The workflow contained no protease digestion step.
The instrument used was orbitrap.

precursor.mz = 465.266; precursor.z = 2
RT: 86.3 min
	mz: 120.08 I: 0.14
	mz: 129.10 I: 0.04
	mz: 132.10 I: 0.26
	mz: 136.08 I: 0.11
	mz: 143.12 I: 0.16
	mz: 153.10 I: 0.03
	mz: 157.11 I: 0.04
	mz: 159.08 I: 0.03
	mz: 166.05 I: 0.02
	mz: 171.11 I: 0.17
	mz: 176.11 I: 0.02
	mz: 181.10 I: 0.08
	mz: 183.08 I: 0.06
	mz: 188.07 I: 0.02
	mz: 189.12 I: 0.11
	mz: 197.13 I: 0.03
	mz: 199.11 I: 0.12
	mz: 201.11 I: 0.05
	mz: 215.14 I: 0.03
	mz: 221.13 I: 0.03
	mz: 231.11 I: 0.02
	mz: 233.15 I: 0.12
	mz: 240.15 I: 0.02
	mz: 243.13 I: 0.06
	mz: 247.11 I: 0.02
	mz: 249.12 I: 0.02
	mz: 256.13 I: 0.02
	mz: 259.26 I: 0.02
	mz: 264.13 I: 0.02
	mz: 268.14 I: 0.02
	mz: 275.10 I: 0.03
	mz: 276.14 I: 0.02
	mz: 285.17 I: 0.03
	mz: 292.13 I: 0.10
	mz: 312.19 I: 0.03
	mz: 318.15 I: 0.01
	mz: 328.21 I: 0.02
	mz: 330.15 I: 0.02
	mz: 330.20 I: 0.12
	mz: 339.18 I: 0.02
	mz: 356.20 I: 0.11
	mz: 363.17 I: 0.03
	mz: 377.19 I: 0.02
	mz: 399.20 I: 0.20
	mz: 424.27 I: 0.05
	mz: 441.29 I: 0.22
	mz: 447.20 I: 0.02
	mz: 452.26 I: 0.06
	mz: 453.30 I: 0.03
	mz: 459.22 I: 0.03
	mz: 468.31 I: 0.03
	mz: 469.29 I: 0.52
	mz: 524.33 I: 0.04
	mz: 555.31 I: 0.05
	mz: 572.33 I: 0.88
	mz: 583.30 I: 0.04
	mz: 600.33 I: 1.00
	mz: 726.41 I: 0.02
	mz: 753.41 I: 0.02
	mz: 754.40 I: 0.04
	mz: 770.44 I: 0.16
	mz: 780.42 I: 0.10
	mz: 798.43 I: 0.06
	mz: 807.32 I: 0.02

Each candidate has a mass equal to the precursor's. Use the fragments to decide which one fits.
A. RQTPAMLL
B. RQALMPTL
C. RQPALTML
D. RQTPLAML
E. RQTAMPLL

B fits best.

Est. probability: 99%
What each peak is: 132.10 is y1+, 171.11 is int(PT-CO), 181.10 is int(PT-H2O), 199.11 is int(PT), 215.14 is y2-H2O+, 233.15 is y2+, 268.14 is b2-NH3+, 285.17 is b2+, 312.19 is y3-H2O+, 328.21 is a3+, 330.15 is int(MPT), 330.20 is y3+, 339.18 is b3-NH3+, 356.20 is b3+, 441.29 is a4+, 452.26 is b4-NH3+, 469.29 is b4+, 572.33 is a5+, 583.30 is b5-NH3+, 600.33 is b5+, 770.44 is a7+, 780.42 is b7-H2O+, 798.43 is b7+